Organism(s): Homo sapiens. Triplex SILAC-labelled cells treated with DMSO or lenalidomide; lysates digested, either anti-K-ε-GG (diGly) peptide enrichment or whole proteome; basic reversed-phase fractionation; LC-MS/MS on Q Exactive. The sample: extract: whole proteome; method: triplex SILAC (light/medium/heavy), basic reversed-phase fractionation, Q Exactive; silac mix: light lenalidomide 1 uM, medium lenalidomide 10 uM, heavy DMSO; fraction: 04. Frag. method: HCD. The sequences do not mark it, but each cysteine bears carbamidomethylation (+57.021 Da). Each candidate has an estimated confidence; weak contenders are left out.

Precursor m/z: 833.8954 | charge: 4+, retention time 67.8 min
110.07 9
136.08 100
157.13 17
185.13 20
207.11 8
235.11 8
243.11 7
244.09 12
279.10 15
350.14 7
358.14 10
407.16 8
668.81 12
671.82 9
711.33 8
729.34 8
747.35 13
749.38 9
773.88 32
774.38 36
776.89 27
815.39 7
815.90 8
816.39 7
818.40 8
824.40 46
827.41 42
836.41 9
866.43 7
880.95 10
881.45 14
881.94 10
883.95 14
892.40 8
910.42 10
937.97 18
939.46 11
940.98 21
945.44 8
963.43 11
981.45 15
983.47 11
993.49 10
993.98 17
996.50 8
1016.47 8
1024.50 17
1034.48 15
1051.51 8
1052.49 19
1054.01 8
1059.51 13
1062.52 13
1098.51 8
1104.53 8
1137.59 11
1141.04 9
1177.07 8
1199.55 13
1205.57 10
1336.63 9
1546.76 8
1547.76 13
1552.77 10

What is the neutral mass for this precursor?
(m/z − 1.00728) × 4 = 3331.552 Da.

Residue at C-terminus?
Leucine or isoleucine (L/I)

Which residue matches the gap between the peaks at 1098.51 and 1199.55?
gap=101.04; residue=threonine (T); residue mass=101.05

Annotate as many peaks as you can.
749.38  y7
836.41  y8 +S
983.47  y9 +F
1098.51  y10 +D
1199.55  y11 +T
1336.63  y12 +H
668.81  y12(2+)
1546.76  y14 +PL
773.88  y14(2+)
824.40  y15(2+) +T
880.95  y16(2+) +I
937.97  y17(2+) +N
1059.51  y19(2+) +DQ
1141.04  y20(2+) +Y
185.13  b2 +LA
747.35  b8
910.42  b9 +Y
981.45  b10 +A
1052.49  b11 +A
818.40  y8-H2O
815.39  y15-H2O(2+)
815.90  y15-NH3(2+)
993.49  y18-NH3(2+)
729.34  b8-H2O
892.40  b9-H2O
963.43  b10-H2O
1034.48  b11-H2O
157.13  a2
207.11  internal-YA-CO
235.11  internal-YA
243.11  internal-QN
244.09  internal-DQ
279.10  internal-YD
350.14  internal-AYD
358.14  internal-DQN
407.16  internal-YDQ
110.07  immonium H
136.08  immonium Y
774.38  y14(2+) M+1
881.45  y16(2+) M+1
993.98  y18-NH3(2+) M+1
1547.76  y14 M+1

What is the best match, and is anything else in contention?
LASTGTSEYAAYDQNITPLHTDFSGSSTERI 0.99

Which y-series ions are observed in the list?
y7, y8, y9, y10, y11, y12, y14, y15, y16, y17, y19 and y20.

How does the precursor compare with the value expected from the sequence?
The calculated m/z comes out at 833.8943, for an error of +1.3 ppm.

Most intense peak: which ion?
Peak at m/z 136.08, assigned immonium Y: the immonium ion of tyrosine.